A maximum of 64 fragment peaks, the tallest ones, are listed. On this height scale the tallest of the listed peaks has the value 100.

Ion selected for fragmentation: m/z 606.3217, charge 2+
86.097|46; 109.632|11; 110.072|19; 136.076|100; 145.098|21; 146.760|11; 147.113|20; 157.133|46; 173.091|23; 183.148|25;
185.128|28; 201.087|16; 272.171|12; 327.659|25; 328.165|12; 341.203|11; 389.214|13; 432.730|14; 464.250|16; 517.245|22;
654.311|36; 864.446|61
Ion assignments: y2 272.171, y4 517.245, y5 654.311, y5 2+ 327.659, y7 864.446, y7 2+ 432.730, b2 185.128, a2 157.133, imm. L/I 86.097, imm. H 110.072, imm. Y 136.076
ID: AIYPIHMNPR, probability 0.99
Modified residues: none
Chemical formula: C55H86N16O13S
Mass error: +0.6 ppm
Intensity explained: 70%
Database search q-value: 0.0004
Species: Streptococcus pneumoniae
Precursor neutral mass: 1210.629 Da

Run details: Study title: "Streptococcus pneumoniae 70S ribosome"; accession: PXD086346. The specimen is from Streptococcus pneumoniae TIGR4. The study checks for ribosomal protein bL27 and its N-terminal processing in purified 70S ribosomes of Streptococcus pneumoniae. Ribosomes from wild-type TIGR4 are compared with those from a TIGR4 mutant lacking the Prp protease, one run each. Conditions of this sample: strain: TIGR4; material: purified 70S ribosome; extract: in-gel trypsin digest, three gel slices. Digested with trypsin. Spectrometer: Q Exactive HF.